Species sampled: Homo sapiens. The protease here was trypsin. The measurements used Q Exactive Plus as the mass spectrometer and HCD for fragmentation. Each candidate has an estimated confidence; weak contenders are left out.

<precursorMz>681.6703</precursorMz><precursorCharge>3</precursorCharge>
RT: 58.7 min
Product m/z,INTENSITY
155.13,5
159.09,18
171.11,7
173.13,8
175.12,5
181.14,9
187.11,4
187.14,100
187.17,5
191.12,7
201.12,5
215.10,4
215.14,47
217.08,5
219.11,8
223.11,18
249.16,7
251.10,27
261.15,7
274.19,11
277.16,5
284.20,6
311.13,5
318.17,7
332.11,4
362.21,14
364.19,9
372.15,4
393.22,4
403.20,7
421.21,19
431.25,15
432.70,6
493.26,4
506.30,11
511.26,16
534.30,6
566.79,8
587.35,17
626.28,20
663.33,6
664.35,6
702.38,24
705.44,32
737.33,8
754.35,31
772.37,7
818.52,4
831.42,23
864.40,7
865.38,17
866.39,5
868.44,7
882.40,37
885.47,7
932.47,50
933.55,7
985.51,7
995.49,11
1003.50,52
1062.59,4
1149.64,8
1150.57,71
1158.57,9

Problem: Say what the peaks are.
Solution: y(1) +R[+6.0201] (181.14), y(4) +NSE (511.26), y(5) +D (626.28), y(6) +Q (754.35), y(7) +Q (882.40), y(8) +I (995.49), y(9) +Y (1158.57), b(2) +TL (215.14), b(6) (772.37), y(7)-H2O (864.40), y(7)-NH3 (865.38), y(7)-H2O^2 (432.70), a(2) (187.14), internal-NQE (372.15), imm(W) (159.09)

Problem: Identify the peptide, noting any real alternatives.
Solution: TLWNQELYIQQDNSER[+6.0201] [0.99]

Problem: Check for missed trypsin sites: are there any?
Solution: Zero missed sites.

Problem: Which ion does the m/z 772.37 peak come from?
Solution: m/z 772.37 is assigned as b(6), that is, the first 6 residues (TLWNQE), charge 1+.

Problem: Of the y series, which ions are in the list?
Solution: y1, y4, y5, y6, y7, y8 and y9.

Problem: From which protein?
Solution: G-patch domain and KOW motifs-containing protein (GPKOW, Q92917), residues 316 to 331.